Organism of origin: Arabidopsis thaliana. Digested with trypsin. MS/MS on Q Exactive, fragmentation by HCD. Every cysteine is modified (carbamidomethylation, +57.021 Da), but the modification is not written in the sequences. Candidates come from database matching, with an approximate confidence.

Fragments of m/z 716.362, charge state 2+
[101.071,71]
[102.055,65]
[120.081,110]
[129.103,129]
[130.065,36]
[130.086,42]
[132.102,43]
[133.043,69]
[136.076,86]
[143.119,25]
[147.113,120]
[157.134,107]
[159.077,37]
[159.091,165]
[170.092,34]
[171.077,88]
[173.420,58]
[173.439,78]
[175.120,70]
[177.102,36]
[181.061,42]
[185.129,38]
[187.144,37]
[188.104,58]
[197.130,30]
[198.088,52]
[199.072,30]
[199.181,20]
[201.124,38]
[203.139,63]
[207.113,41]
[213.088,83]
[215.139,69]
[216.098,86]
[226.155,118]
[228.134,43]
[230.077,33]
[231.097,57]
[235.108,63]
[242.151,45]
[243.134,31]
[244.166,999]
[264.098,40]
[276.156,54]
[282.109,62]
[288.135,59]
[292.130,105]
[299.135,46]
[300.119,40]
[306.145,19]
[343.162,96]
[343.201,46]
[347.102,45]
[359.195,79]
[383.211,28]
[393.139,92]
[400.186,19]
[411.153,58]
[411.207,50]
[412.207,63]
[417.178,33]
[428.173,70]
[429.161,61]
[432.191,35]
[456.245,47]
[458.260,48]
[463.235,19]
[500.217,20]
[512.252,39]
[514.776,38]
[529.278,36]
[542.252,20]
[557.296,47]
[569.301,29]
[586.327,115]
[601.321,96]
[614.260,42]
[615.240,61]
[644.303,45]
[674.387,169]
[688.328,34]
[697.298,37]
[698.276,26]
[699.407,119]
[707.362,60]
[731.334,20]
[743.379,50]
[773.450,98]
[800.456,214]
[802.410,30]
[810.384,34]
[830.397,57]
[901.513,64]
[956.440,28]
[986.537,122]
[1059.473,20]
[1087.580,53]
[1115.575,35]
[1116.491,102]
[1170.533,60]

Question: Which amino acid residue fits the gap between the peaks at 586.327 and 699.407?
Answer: Observed difference: 113.080. Matching residue: leucine or isoleucine (L/I). Residue mass: 113.084.

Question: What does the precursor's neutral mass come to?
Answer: Computed: 1430.709 Da. Method: (m/z − 1.00728) × 2.

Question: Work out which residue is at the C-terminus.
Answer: Lysine, symbol K.

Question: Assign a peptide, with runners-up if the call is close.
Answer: QSTEWTIQVDPK
Assignment confidence: 0.99

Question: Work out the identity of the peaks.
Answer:
y2 244.166
y7 800.456
imm. W 159.091
y1-H2O 129.103
y8 986.537
y1 147.113
y6 699.407
y2-H2O 226.155
y5 586.327
int. QVD 343.162
b2 216.098
int. DP 213.088
y3 359.195
a1 101.071
b4-H2O 428.173
int. TI 215.139
imm. E 102.055
b5-NH3 615.240
b4-NH3 429.161
precursor-H2O^2+ 707.362
b10-H2O 1170.533
int. WT 288.135
a2 188.104
int. TE 231.097
b2-H2O 198.088
y4 458.260
int. IQVD 456.245
int. TIQ 343.201
b3-H2O 299.135
int. IQ 242.151
int. QV 228.134
b5-H2O 614.260
y1-NH3 130.086
b3-NH3 300.119
int. TI-CO 187.144
int. WTIQ 529.278
y9 1115.575
int. TEW 417.178
b2-NH3 199.072
int. TI-H2O 197.130
y5-NH3 569.301
b8-H2O 956.440